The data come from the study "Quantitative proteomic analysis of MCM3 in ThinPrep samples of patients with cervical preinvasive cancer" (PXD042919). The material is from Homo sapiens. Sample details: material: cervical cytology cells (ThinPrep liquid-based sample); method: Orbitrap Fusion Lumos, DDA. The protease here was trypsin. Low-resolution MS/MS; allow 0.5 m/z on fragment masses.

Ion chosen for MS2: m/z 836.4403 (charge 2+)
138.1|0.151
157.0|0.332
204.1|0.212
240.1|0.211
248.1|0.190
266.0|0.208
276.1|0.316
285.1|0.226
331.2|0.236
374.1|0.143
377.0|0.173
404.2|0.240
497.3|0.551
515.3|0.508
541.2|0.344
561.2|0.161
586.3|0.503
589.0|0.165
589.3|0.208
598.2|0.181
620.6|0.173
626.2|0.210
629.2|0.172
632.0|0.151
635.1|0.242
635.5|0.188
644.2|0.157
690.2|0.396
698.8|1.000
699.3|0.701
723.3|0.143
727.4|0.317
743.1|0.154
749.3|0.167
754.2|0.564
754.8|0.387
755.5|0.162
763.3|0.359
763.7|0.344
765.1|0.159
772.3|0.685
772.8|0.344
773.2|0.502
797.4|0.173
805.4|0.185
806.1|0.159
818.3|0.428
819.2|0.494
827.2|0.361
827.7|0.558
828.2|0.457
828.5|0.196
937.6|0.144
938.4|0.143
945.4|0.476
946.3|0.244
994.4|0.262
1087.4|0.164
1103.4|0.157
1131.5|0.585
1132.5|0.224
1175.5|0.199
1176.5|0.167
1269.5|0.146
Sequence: RQPDMVPLGHHKEK
How sure: very high
PTMs: none
Molecular formula: C72H118N24O20S
Calculated monoisotopic mass: 1670.8675 Da
Intensity explained: 33%
Source protein: Polyunsaturated fatty acid lipoxygenase ALOX12 (ALOX12, P18054)
Taxon: Homo sapiens
Precursor neutral mass: 1670.866 Da
Fragment annotation: b12++ at 698.8, b10 at 1131.5, p-H2O++ at 827.7, b4 at 497.3, y8 at 945.4, p-NH3++ at 828.2, y4 at 541.2, b6 at 727.4, y2 at 276.1, b9 at 994.4, y8 iso1 at 946.3, y3 at 404.2, b2 at 285.1, b10 iso1 at 1132.5, y10 at 1175.5, y10 iso1 at 1176.5